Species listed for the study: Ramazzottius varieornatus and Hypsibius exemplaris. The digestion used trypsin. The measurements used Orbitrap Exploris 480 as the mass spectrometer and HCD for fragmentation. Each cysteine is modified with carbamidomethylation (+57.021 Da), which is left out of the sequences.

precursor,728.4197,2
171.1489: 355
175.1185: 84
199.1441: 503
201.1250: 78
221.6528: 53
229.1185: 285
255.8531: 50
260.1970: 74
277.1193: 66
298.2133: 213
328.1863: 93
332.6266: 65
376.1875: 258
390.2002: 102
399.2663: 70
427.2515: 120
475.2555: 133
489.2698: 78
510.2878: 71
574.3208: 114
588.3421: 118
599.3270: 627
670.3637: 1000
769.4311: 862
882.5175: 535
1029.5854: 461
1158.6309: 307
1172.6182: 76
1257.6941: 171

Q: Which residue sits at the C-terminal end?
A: Residue: arginine (R).

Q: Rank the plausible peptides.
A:
- VVVEFLVAPNAAAR: near certain

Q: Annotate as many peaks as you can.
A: y1 = 175.12, y6 = 599.33, y7 = 670.36, y8 = 769.43, y9 = 882.52, y10 = 1029.59, y11 = 1158.63, y12 = 1257.69, b2 = 199.14, b3 = 298.21, b4 = 427.25, b5 = 574.32, a2 = 171.15, internal VE-CO = 201.13, internal VE = 229.12, internal EF = 277.12, internal VVE = 328.19, internal VEF = 376.19, internal EFL = 390.20, internal VVEF = 475.26, internal VEFL = 489.27